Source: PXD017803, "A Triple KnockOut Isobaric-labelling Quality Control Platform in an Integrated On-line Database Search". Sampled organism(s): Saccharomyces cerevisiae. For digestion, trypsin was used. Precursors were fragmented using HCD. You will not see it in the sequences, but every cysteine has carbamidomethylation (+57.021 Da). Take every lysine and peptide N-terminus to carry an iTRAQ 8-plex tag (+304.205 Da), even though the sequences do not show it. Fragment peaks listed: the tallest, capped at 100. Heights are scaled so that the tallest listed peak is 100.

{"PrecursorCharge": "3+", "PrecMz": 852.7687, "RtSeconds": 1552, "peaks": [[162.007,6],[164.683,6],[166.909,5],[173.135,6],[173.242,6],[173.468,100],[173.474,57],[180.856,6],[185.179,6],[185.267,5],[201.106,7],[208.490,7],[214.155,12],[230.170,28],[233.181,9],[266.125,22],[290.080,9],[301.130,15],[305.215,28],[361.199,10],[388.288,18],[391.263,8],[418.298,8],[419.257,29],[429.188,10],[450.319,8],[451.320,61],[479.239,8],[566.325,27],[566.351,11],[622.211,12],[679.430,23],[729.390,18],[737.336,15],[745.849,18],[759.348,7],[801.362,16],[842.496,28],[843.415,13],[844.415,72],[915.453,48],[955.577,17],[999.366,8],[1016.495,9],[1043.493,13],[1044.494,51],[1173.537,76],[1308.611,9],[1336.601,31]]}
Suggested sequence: NFYDAEEYHQLYLDK
How sure: 99%
Could also be: n/a
Mods: only the fixed ones | Chemical formula: C104[13C]14H170N26[15N]2O35 | Precursor mass error: +1.9 ppm | Matched intensity: 61% | Bonds covered: 14 of 14 | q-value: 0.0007 | Source protein: Peptide methionine sulfoxide reductase (MXR1, P40029) | Protein positions: 155-169 | Organism: Saccharomyces cerevisiae | Observed mass: 2555.284 Da | Residues whose order the peaks leave open: none
Labelled peaks: 1173.537 is b7, 844.415 is b4, 451.320 is y1, 1044.494 is b6, 915.453 is b5, 1336.601 is b8, 419.257 is b1, 305.215 is intact tag, 842.496 is y4, 566.325 is b2, 679.430 is y3, 266.125 is HQ internal, 729.390 is b3, 955.577 is y5, 801.362 is b10 2+, 301.130 is YH internal, 737.336 is b9 2+, 566.351 is y2, 429.188 is YHQ internal, 1308.611 is a8, 1016.495 is a6, 391.263 is a1